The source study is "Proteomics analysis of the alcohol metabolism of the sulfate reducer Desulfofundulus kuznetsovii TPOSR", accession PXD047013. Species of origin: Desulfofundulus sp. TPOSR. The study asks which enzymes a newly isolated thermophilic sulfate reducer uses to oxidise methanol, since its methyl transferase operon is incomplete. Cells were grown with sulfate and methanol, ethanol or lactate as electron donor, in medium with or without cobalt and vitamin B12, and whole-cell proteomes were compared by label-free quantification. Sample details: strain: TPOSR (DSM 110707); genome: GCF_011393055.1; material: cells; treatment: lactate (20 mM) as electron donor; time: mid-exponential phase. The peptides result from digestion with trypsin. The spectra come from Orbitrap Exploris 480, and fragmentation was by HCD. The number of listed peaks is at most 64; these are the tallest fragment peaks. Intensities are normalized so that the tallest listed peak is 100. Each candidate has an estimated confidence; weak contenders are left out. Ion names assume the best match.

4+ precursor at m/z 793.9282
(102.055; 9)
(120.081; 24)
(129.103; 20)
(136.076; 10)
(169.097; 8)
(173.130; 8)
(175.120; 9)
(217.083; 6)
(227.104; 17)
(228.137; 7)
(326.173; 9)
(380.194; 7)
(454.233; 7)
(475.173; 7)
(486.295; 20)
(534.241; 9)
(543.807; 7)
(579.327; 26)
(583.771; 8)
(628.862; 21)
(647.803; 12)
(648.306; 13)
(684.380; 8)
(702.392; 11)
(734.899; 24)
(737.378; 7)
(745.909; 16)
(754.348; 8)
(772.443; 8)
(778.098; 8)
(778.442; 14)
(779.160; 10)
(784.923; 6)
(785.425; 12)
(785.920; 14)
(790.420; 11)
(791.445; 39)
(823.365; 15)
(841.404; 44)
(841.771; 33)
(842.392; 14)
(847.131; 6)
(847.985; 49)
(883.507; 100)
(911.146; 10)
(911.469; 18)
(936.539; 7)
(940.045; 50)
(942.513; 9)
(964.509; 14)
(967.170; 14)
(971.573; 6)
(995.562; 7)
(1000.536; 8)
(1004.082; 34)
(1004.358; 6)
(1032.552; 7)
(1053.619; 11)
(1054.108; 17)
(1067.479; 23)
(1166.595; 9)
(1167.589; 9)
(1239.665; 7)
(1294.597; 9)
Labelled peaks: no assignments
Best candidate: unknown